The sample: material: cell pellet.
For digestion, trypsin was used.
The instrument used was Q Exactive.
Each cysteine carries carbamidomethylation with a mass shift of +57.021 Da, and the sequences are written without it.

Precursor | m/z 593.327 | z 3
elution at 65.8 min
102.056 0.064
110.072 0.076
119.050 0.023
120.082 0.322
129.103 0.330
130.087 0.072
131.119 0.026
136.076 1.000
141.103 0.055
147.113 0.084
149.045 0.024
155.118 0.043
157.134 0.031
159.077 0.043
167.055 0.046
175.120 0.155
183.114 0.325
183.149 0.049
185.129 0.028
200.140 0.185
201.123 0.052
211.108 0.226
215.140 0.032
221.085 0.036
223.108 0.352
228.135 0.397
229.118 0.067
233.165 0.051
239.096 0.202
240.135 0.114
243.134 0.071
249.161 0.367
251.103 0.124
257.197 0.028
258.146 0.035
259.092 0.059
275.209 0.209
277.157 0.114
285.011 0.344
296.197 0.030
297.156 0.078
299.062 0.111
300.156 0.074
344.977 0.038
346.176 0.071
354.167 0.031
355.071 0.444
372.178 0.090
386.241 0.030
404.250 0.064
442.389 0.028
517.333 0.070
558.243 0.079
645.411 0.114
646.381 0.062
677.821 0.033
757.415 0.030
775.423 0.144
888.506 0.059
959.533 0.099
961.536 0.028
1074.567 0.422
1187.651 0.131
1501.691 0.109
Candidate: LNLSYIDALEELEKK (99%)
Calculated monoisotopic mass: 1776.9509 Da; Share of listed intensity explained: 47%; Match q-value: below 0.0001; Protein match: Polyribonucleotide nucleotidyltransferase (pnp, A0A0B7H0R7); Measured neutral mass: 1776.959 Da; Residues the ladder does not order: L1-N2, L3-Y5
Marked peaks: {"102.056": "Imm-E", "129.103": "y(1)-H2O", "130.087": "y(1)-NH3", "136.076": "Imm-Y", "147.113": "y(1)", "200.140": "a(2)", "211.108": "b(2)-NH3", "228.135": "b(2)", "257.197": "y(2)-H2O", "275.209": "y(2)", "300.156": "internal IDA", "354.167": "internal LEE-H2O", "372.178": "internal LEE", "386.241": "y(3)-H2O", "404.250": "y(3)", "517.333": "y(4)", "646.381": "y(5)", "757.415": "y(6)-H2O", "775.423": "y(6)", "888.506": "y(7)", "959.533": "y(8)", "1074.567": "y(9)", "1187.651": "y(10)"}